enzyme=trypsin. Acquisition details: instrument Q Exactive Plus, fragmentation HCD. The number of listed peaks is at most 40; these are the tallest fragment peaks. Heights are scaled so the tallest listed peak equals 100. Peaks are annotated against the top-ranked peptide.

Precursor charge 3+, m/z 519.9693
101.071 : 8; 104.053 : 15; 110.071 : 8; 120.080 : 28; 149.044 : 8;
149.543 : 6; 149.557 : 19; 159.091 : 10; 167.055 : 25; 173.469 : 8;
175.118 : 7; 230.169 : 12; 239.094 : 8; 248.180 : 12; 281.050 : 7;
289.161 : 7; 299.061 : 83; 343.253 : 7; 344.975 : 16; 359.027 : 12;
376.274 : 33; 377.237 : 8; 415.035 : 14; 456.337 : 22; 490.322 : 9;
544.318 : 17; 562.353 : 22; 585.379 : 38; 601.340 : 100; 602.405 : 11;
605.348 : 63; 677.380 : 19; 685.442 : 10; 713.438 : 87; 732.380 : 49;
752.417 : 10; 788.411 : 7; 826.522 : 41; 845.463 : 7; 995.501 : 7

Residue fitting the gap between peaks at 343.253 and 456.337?
Gap 113.084: leucine or isoleucine (L/I), residue mass 113.084.

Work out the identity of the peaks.
  601.340 y7
  713.438 b4
  732.380 y8
  826.522 b5
  585.379 b3
  456.337 b2
  544.318 y6
  104.053 M immonium
  230.169 cleaved tag
  685.442 a4
  101.071 Q immonium
  343.253 b1
  845.463 y9
  175.118 y1

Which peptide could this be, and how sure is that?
{"[TMT6plex]-LLEQLMGGGLAAR": 0.99}